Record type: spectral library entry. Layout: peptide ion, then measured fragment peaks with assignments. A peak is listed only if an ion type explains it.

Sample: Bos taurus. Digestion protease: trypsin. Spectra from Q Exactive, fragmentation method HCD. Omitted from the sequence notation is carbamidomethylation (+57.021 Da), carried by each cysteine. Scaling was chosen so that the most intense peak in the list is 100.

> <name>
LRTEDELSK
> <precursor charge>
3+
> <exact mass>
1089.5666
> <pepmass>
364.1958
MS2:
147.113, 53% y1
234.145, 79% y2
253.166, 37% b2-NH3
270.194, 25% b2
308.154, 14% b5++
352.163, 28% y6-NH3++
371.242, 17% b3
458.262, 31% y4-H2O
489.253, 17% y8++
489.752, 20% y8++ M+1
500.279, 33% b4
591.289, 18% y5
615.298, 100% b5
744.344, 24% b6
Probability: 99%

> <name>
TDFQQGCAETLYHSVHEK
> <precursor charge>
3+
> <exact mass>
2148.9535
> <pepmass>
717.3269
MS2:
147.113, 43% y1
189.087, 24% a2
217.082, 72% b2
258.145, 15% y2-H2O
364.151, 21% b3
413.216, 24% y3
599.317, 19% y5
657.335, 14% y11++
736.372, 31% y6
757.346, 17% y13-NH3++
765.855, 100% y13++
820.883, 35% y14-H2O++
821.377, 82% y14-NH3++
829.884, 25% y14++
830.383, 28% y14++ M+1
885.402, 49% y15-NH3++
899.439, 27% y7
1113.569, 18% y9
Probability: 99%

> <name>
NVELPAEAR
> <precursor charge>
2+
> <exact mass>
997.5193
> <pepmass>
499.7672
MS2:
158.093, 21% y1-NH3
175.119, 31% y1
186.124, 80% a2
214.119, 39% b2
246.157, 16% y2
315.166, 52% a3
343.161, 27% b3
543.289, 89% y5
656.374, 34% y6
767.404, 13% y7-H2O
785.416, 100% y7
Probability: 99%